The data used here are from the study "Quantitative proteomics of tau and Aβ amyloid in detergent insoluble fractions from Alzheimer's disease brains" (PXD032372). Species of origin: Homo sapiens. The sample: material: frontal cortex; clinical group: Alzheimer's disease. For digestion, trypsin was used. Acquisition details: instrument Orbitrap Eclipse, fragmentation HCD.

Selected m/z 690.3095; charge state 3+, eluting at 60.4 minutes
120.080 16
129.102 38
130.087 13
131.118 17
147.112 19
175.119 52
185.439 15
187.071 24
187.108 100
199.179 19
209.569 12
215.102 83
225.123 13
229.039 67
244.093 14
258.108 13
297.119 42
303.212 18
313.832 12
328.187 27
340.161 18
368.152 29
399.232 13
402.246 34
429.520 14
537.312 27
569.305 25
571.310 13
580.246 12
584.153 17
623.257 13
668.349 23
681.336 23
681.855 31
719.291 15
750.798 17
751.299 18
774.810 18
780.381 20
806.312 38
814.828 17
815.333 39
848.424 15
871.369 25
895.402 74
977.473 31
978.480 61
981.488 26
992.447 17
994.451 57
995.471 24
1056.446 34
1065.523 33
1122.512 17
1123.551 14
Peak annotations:
y1+: 175.119
a2+: 187.108
b2+: 215.102
y2+: 303.212
b3+: 328.187
y12++: 750.798
y12++ M+1: 751.299
y13-NH3++: 806.312
y13++: 814.828
y14++: 871.369
y8-CH4SO+: 992.447
b9-H2O+: 995.471
y8+: 1056.446
Proposed sequence: DVILQDDDVDC[+57.0215]TM[+15.9949]TEKR, probability 90%
Modified residues: carbamidomethylation on C11 and oxidation on M13; Backbone bonds with an ion: 7 of 16; From protein: Protein kinase C epsilon type (PRKCE, Q02156); Residues: 442-458